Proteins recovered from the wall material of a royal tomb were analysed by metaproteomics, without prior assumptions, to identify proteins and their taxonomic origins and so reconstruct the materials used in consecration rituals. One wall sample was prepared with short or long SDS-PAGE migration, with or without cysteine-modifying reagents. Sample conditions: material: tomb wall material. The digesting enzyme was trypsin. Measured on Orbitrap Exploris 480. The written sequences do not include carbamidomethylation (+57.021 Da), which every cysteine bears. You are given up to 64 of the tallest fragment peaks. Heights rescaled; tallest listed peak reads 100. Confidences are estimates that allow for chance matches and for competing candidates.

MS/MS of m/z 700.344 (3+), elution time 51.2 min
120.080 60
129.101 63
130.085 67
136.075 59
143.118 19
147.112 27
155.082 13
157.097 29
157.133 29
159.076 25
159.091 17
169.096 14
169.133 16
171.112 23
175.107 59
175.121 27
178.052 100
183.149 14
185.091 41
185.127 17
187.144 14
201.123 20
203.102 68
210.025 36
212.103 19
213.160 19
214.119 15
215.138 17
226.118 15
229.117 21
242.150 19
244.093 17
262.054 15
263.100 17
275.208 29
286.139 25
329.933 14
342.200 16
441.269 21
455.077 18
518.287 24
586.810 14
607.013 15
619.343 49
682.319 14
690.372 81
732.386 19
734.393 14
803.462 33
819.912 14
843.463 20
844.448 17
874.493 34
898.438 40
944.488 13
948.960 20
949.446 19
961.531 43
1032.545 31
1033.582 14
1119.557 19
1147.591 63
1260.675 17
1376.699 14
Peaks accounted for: y1 (147.112) | y2 (275.208) | y5 (518.287) | y6 (619.343) | y7 (690.372) | y8 (803.462) | y9 (874.493) | y10 (961.531) | y12 (1147.591) | y13 (1260.675) | y18^2 (898.438) | y19^2 (948.960) | b2 (203.102) | y1-H2O (129.101) | y1-NH3 (130.085) | y10-NH3 (944.488) | b2-H2O (185.091) | b3-H2O (286.139) | a2 (175.107) | internal AI-CO (157.133) | internal TG (159.076) | internal AI (185.127) | internal DL-CO (201.123) | internal DL (229.117) | internal GAD (244.093) | internal DF (263.100) | immonium F (120.080)
Suggested sequence: TTTGTDFDLDASAIATGADKK
Assignment confidence: 0.99
Modifications: none; Formula: C88H143N23O36; Calculated mass: 2098.0066 Da; Matched intensity: 56%; Cleavages seen: 12 of 20; Measured neutral mass: 2098.010 Da; Stretches of unproven order: G4-D8, D10-A11, G17-D19